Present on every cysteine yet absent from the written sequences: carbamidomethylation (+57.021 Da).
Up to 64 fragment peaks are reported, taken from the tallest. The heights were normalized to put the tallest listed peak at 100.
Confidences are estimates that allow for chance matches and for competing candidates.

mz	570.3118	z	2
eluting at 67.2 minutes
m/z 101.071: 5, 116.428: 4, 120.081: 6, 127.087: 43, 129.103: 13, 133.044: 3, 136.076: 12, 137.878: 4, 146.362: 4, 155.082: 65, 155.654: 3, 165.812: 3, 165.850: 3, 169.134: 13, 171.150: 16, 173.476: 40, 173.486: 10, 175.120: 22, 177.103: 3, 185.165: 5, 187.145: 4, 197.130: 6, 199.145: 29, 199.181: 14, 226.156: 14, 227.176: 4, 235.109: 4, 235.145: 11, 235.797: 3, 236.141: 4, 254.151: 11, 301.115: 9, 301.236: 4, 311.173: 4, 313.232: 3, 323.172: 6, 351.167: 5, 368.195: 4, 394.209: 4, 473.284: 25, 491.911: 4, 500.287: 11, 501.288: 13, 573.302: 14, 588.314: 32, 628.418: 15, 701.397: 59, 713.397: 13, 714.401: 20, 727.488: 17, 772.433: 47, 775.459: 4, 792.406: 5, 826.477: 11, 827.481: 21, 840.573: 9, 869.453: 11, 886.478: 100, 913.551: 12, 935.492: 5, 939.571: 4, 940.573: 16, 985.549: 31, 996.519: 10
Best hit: GPVNALDNALR 99%
Mods: none
Molecular formula: C48H82N16O16
Error: -0.4 ppm
Matched intensity: 54%
Bonds covered: 7 of 10
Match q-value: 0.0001
Order taken from the database: G1-P2, N8-L10
Peaks accounted for: 886.478 y8; 155.082 b2; 701.397 y6; 772.433 y7; 127.087 a2; 588.314 y5; 985.549 y9; 473.284 y4; 175.120 y1; 226.156 a3; 169.134 internal-PV-CO; 254.151 b3; 869.453 y8-NH3; 301.115 internal-DNA; 197.130 internal-PV; 351.167 b4-NH3; 368.195 b4; 236.141 b3-H2O; 311.173 internal-PVN
Apparently also in the isolation window: VVLLNVPIDR, 2+, precursor 569.35. Ions: 199.145 b2; 500.287 y4; 713.397 y6; 826.477 y7; 939.571 y8

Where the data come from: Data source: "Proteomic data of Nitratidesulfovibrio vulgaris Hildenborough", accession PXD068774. The sample was obtained from Nitratidesulfovibrio vulgaris str. Hildenborough. Conditions of this sample: strain: Hildenborough DSM 644; material: whole cell pellet; treatment: no sulfamethoxazole; dose: 0 µM; medium: hydrogen, acetate, sulfate; time: day 31, late stationary phase; extract: tryptic digest of crude extract. The proteins underwent trypsin digestion. Fragmentation: HCD; instrument: Orbitrap Fusion.